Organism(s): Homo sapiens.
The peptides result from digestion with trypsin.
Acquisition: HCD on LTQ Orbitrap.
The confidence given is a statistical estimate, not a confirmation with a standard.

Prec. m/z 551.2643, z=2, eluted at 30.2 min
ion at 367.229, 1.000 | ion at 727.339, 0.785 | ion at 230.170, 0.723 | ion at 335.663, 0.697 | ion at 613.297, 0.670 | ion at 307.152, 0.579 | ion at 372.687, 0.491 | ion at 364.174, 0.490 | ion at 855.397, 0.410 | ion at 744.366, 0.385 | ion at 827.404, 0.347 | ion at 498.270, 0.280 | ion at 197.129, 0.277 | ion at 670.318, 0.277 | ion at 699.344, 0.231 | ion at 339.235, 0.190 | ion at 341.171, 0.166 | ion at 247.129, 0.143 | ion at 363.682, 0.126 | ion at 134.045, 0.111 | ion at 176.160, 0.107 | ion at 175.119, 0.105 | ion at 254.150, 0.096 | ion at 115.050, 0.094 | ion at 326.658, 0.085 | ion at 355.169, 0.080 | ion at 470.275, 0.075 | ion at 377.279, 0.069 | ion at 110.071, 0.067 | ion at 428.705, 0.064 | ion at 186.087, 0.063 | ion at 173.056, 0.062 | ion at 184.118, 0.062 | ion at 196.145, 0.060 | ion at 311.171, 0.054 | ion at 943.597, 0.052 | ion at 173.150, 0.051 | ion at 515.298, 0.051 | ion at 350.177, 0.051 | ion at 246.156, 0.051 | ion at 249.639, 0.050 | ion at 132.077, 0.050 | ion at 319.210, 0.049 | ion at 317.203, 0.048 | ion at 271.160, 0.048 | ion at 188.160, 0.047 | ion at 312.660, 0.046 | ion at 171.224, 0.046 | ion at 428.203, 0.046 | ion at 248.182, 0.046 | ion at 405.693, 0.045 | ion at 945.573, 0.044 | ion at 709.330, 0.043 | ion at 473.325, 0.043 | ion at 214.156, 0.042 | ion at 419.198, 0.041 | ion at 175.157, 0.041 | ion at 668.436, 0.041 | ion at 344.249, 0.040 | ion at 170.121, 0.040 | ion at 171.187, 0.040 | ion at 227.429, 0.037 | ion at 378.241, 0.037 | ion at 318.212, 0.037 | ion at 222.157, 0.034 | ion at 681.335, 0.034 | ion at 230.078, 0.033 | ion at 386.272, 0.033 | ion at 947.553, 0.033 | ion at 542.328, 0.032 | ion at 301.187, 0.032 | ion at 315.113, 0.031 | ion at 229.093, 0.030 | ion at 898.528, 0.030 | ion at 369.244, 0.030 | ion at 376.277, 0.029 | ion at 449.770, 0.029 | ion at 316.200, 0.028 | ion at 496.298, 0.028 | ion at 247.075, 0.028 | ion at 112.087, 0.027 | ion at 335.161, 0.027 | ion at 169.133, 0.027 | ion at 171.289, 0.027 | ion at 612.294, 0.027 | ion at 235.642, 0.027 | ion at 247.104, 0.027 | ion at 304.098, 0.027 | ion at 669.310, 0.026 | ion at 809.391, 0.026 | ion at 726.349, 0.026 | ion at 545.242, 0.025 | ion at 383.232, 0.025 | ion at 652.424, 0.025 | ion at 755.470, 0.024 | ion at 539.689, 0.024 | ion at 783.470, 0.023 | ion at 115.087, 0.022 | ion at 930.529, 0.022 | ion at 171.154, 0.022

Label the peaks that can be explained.
  367.229 b1
  727.339 b5
  230.170 cleaved tag
  335.663 b4^2+
  613.297 b3
  364.174 b5^2+
  855.397 b6
  827.404 a6
  498.270 b2
  670.318 b4
  699.344 a5
  339.235 a1
  247.129 y2
  134.045 y1
  115.050 internal GG
  326.658 b4-18^2+
  355.169 b5-18^2+
  470.275 a2
  110.071 imm H
  186.087 internal GQ
  173.056 internal DG
  428.203 b6^2+
  709.330 b5-18
  419.198 b6-18^2+
  230.078 internal DGG
  247.075 internal MD
  304.098 internal MDG

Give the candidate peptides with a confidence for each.
[TMT6plex]-HMDGGQID
Estimated confidence: 99%
Competing matches: none